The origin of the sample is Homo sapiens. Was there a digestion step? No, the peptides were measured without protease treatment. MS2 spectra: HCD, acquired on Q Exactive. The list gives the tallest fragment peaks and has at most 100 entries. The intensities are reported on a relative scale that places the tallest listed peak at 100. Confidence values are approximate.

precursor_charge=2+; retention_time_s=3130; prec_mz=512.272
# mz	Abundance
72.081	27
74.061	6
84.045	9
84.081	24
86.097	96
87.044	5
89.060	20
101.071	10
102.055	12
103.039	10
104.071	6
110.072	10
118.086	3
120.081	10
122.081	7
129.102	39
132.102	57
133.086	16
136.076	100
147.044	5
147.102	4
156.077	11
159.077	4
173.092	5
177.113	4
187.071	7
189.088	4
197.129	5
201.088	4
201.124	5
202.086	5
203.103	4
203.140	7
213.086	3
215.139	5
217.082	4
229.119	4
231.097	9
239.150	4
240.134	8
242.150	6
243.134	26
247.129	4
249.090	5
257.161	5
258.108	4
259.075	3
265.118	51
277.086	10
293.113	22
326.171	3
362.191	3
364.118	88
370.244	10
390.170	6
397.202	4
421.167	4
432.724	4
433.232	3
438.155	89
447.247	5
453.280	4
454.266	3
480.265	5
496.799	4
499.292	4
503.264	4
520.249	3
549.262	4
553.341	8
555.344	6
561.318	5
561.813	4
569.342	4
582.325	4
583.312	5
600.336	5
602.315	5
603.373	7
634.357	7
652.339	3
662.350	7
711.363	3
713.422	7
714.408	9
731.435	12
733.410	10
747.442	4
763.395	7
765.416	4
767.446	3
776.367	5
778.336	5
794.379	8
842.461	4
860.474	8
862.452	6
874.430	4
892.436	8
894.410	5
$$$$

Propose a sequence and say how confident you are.
  YEQKITEL (99%)

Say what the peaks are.
132.102 y1, 362.191 y3, 603.373 y5, 731.435 y6, 860.474 y7, 293.113 b2, 421.167 b3, 549.262 b4, 662.350 b5, 763.395 b6, 892.436 b7, 243.134 y2-H2O, 713.422 y6-H2O, 714.408 y6-NH3, 842.461 y7-H2O, 874.430 b7-H2O, 265.118 a2, 634.357 a5, 503.264 prec-H2O++, 370.244 int. QKI, 74.061 imm T, 84.045 imm E-H2O, 84.081 imm K-NH3, 86.097 imm L/I, 101.071 imm Q, 102.055 imm E, 136.076 imm Y

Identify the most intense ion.
That peak, m/z 136.076, is imm Y: the immonium ion of tyrosine.